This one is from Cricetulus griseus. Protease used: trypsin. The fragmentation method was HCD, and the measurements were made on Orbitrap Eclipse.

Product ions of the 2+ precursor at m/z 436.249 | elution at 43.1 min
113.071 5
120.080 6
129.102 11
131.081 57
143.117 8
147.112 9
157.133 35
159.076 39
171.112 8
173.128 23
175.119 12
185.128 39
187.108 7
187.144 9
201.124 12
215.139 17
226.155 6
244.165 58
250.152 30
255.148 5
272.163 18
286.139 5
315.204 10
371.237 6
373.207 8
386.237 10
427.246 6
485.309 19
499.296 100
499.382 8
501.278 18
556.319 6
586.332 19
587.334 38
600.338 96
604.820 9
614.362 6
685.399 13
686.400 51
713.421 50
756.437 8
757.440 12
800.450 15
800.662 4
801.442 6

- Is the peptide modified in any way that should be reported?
  The answer is no.

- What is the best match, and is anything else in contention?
  ASLDVAAPK
Confidence: 99%

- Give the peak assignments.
  y1-H2O+: 129.102
a2+: 131.081
VA-CO internal: 143.117
y1+: 147.112
b2+: 159.076
VA internal: 171.112
SL-CO internal: 173.128
SL internal: 201.124
y2-H2O+: 226.155
y2+: 244.165
b3+: 272.163
DVA internal: 286.139
y3+: 315.204
y4+: 386.237
precursor-H2O++: 427.246
y5+: 485.309
y6+: 600.338
y7+: 713.421
y8+: 800.450

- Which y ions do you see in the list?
  y1, y2, y3, y4, y5, y6, y7 and y8.

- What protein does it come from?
  Protein AHNAK2 isoform X2 (Ahnak2, A0A9J7FZR3), residues 1156 to 1164.